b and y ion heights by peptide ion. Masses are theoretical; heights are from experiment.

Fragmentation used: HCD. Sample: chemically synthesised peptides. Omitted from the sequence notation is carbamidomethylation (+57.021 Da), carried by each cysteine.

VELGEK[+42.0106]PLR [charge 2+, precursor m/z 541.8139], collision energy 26
	854.509	100 (y7+)
	229.118	92 (b2+)
	741.425	88 (y6+)
	427.758	86 (y7++)
	385.256	29 (y3+)
	555.361	22 (y4+)
	684.404	14 (y5+)
	342.202	11 (b3+)
	983.552	11 (y8+)
	371.216	8 (y6++)
	175.119	5 (y1+)
	492.280	5 (y8++)
	342.706	3 (y5++)
	399.224	3 (b4+)
	698.372	3 (b6+)
	528.266	2 (b5+)
	908.509	1 (b8+)

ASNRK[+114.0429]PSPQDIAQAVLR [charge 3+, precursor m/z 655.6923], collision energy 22
	555.817	100 (y10++)
	654.836	91 (b11++)
	657.404	91 (y6+)
	598.294	57 (b10++)
	885.515	53 (y8+)
	855.443	50 (b7+)
	586.367	48 (y5+)
	690.355	47 (b12++)
	540.781	43 (b9++)
	770.488	34 (y7+)
	1110.627	27 (y10+)
	754.384	22 (b13++)
	647.859	21 (y12++)
	671.358	21 (b5+)
	458.309	17 (y4+)
	789.903	14 (b14++)
	839.437	14 (b15++)
	175.119	12 (y1+)
	904.000	12 (y15++)
	895.979	10 (b16++)
	429.220	9 (b4+)
	288.203	7 (y2+)
	387.271	7 (y3+)
	476.752	7 (b8++)
	159.076	6 (b2+)
	384.709	6 (b6++)

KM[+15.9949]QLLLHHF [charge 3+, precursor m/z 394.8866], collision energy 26
	517.280	100 (b4+)
	553.288	96 (y4+)
	303.145	73 (y2+)
	440.204	59 (y3+)
	404.196	49 (b3+)
	630.364	28 (b5+)
	666.372	22 (y5+)
	277.148	21 (y4++)
	166.086	20 (y1+)
	509.287	13 (b8++)
	333.690	9 (y5++)
	527.779	9 (y8++)
	220.606	7 (y3++)
	880.507	7 (b7+)
	276.138	5 (b2+)
	315.686	5 (b5++)
	259.144	3 (b4++)
	390.232	2 (y6++)
	440.757	2 (b7++)
	743.448	2 (b6+)
	779.456	2 (y6+)
	202.602	1 (b3++)
	372.228	1 (b6++)

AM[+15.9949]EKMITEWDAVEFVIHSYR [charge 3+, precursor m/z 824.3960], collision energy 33
	1050.537	100 (y8+)
	921.494	71 (y7+)
	675.357	64 (y5+)
	562.273	56 (y4+)
	774.426	50 (y6+)
	1149.605	38 (y9+)
	425.214	33 (y3+)
	950.432	33 (b8+)
	626.273	30 (b10++)
	720.342	25 (b6+)
	338.182	20 (y2+)
	1335.669	18 (y11+)
	175.119	17 (y1+)
	1220.642	17 (y10+)
	661.791	15 (b11++)
	461.251	13 (y7++)
	607.258	13 (b5+)
	281.640	12 (y4++)
	1322.576	12 (b11+)
	998.485	11 (y16++)
	219.080	9 (b2+)
	525.772	5 (y8++)
	610.825	5 (y10++)
	821.390	5 (b7+)
	876.423	5 (y14++)
	348.122	4 (b3+)
	575.306	4 (y9++)
	1251.538	4 (b10+)
	475.720	3 (b8++)